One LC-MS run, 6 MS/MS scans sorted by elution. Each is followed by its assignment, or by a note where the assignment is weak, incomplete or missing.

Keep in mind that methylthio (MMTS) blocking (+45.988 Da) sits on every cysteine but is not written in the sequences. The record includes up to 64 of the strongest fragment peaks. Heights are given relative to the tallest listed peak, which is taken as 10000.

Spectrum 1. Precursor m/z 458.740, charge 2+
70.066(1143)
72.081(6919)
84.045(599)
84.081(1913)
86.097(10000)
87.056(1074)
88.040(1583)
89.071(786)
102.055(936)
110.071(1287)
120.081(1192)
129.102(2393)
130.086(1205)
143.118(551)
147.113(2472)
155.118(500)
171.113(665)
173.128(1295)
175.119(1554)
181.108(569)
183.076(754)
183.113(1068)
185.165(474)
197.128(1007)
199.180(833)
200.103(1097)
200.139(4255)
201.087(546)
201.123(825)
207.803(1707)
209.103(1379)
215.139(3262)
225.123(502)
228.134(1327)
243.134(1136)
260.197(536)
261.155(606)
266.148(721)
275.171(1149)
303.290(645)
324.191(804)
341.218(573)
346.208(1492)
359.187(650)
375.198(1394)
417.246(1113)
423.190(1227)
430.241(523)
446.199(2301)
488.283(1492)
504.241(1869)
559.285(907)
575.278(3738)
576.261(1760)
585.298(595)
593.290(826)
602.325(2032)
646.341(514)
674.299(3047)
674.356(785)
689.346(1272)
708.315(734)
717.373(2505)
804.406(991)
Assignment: EIVAEAER
Match confidence: 0.80
Lower-ranked matches: NLIADENK (confidence 0.15)
Marked peaks, taking the likeliest candidate: [(175.119, "y1"), (375.198, "y3"), (504.241, "y4"), (575.278, "y5"), (243.134, "b2"), (225.123, "b2-H2O"), (324.191, "b3-H2O"), (102.055, "a1"), (215.139, "a2"), (72.081, "imm. V"), (84.045, "imm. E-H2O"), (86.097, "imm. L/I")]

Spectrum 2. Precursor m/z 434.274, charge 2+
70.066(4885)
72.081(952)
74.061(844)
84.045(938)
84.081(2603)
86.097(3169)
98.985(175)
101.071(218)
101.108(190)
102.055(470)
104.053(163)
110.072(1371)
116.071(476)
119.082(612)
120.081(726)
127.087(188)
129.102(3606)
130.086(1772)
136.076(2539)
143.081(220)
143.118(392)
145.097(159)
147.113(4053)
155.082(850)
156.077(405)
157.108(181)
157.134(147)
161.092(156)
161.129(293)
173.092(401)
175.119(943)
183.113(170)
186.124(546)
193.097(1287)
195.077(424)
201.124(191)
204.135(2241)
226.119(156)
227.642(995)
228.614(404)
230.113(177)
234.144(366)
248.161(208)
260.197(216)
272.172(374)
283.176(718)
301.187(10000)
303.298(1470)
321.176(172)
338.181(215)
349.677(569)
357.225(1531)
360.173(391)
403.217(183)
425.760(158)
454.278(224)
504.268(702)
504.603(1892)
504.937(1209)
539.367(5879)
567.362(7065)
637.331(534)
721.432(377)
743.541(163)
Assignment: RSLPIPGK
Match confidence: 0.98
Lower-ranked matches: none in contention
Marked peaks: [(147.113, "y1"), (204.135, "y2"), (301.187, "y3"), (357.225, "b3"), (454.278, "b4"), (227.642, "b4(2+)"), (567.362, "b5"), (721.432, "b7"), (129.102, "y1-H2O"), (130.086, "y1-NH3"), (186.124, "y2-H2O"), (283.176, "y3-H2O"), (539.367, "a5"), (425.760, "parent-NH3(2+)"), (127.087, "internal-PG-CO"), (155.082, "internal-PG"), (183.113, "internal-SL-H2O"), (201.124, "internal-SL"), (70.066, "imm. P"), (84.081, "imm. K-NH3"), (86.097, "imm. L/I"), (101.108, "imm. K")]

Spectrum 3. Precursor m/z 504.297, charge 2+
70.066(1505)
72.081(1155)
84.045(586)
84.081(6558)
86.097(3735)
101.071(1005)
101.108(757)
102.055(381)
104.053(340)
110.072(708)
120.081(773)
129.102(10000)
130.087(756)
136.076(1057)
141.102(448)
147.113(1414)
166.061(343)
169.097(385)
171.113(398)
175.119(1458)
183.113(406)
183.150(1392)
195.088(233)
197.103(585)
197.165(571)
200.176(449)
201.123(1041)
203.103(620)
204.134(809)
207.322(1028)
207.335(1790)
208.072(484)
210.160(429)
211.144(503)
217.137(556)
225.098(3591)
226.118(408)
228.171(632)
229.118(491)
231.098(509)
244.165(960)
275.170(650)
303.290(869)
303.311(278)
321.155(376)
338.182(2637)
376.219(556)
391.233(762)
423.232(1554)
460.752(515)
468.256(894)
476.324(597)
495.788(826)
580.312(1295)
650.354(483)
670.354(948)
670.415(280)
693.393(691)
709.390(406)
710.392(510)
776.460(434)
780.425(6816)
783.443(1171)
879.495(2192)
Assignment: KVSLLEYR
Match confidence: 0.99
Lower-ranked matches: none in contention
Marked peaks: [(175.119, "y1"), (338.182, "y2"), (580.312, "y4"), (693.393, "y5"), (780.425, "y6"), (879.495, "y7"), (228.171, "b2"), (670.415, "b6"), (321.155, "y2-NH3"), (210.160, "b2-H2O"), (211.144, "b2-NH3"), (101.108, "a1"), (200.176, "a2"), (495.788, "parent-NH3(2+)"), (72.081, "imm. V"), (84.045, "imm. E-H2O"), (84.081, "imm. K-NH3"), (86.097, "imm. L/I"), (102.055, "imm. E"), (136.076, "imm. Y")]

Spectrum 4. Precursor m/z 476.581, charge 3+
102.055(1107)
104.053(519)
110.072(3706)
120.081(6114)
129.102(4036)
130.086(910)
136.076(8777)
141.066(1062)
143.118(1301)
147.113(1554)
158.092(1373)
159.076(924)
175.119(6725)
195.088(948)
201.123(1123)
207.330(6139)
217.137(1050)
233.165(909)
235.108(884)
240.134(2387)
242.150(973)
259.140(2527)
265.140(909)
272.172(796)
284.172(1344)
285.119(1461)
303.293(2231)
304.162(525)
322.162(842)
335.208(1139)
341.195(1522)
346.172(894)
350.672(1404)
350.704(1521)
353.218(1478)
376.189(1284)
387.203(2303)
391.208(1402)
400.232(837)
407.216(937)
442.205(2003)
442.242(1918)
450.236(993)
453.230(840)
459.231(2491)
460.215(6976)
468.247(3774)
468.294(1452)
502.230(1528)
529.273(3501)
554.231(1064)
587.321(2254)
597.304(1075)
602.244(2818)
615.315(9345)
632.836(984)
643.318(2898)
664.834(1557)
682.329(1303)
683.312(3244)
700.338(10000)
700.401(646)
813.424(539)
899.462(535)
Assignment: (-17.03)-QKLDFIGNSTGHK
Match confidence: 0.99
Lower-ranked matches: none in contention
Marked peaks: [(147.113, "y1"), (284.172, "y2"), (341.195, "y3"), (442.242, "y4"), (529.273, "y5"), (265.140, "y5(2+)"), (643.318, "y6"), (322.162, "y6(2+)"), (700.338, "y7"), (350.672, "y7(2+)"), (813.424, "y8"), (407.216, "y8(2+)"), (240.134, "b2"), (353.218, "b3"), (468.247, "b4"), (615.315, "b5"), (899.462, "b8"), (450.236, "b8(2+)"), (129.102, "y1-H2O"), (130.086, "y1-NH3"), (682.329, "y7-H2O"), (683.312, "y7-NH3"), (335.208, "b3-H2O"), (597.304, "b5-H2O"), (587.321, "a5"), (141.066, "internal-TG-H2O"), (159.076, "internal-TG"), (195.088, "internal-GH"), (376.189, "internal-LDF"), (110.072, "imm. H"), (120.081, "imm. F")]

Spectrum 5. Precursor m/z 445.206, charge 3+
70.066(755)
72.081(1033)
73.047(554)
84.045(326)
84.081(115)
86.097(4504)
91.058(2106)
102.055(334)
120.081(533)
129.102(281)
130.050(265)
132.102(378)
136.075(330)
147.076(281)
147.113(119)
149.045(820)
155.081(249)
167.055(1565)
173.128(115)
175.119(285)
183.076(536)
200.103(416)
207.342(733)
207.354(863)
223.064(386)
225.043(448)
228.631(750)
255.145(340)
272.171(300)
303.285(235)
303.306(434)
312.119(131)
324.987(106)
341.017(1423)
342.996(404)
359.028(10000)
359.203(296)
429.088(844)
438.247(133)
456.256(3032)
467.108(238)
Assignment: AQMCADVLPSPR
Match confidence: 0.90
Lower-ranked matches: none in contention
Marked peaks: [(175.119, "y1"), (272.171, "y2"), (359.203, "y3"), (456.256, "y4"), (228.631, "y4(2+)"), (200.103, "b2"), (255.145, "y2-NH3"), (438.247, "y4-H2O"), (183.076, "b2-NH3"), (467.108, "internal-MCAD"), (70.066, "imm. P"), (72.081, "imm. V"), (84.045, "imm. Q-NH3"), (86.097, "imm. L/I")]

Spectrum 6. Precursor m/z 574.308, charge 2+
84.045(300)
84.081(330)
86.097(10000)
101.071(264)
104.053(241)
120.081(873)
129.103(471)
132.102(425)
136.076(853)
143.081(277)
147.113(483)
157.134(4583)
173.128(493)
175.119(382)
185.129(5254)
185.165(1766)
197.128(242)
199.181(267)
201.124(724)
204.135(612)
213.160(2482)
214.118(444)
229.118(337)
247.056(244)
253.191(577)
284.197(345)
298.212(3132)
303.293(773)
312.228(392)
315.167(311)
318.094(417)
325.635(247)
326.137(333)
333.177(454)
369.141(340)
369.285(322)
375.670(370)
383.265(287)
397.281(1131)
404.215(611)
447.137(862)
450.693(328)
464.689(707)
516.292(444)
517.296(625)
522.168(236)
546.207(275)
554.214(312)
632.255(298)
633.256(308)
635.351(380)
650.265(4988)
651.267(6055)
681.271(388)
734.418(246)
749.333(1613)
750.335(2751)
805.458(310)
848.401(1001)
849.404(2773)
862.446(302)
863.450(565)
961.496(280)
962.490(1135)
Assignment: AAAEAVLEAFR
Match confidence: 0.85
Lower-ranked matches: AAAEGLM(+15.99)SLLR (confidence 0.10)
Marked peaks, taking the likeliest candidate: [(175.119, "y1"), (635.351, "y5"), (734.418, "y6"), (805.458, "y7"), (143.081, "b2"), (214.118, "b3"), (84.045, "imm. E-H2O"), (86.097, "imm. L/I"), (120.081, "imm. F")]
Apparently also in the isolation window: ALIVVPCAEGK (2+), giving y1 147.113, b2 185.129, y2 204.135, b3 298.212, y3 333.177, b4 397.281, y4 404.215, y6 650.265, y7 749.333, y8 848.401

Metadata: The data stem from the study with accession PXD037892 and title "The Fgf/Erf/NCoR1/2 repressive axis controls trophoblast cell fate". The biological material was derived from Mus musculus. Anti-FLAG M2 co-immunoprecipitation from nuclear extracts of Tbl1x-3xFlag trophoblast stem cells; on-bead trypsin/LysC digestion; nano RSLC coupled to Orbitrap Fusion Lumos or Q Exactive HF. Sample conditions: strain: TSGFP trophoblast stem cell line; material: trophoblast stem cells; genotype: Tbl1x-3xFlag overexpression; treatment: PD0325901; dose: 3 µM; extract: anti-FLAG co-immunoprecipitation of nuclear extract, on-bead digest; method: Q Exactive HF. Digestion protease: trypsin. Fragmentation method: HCD.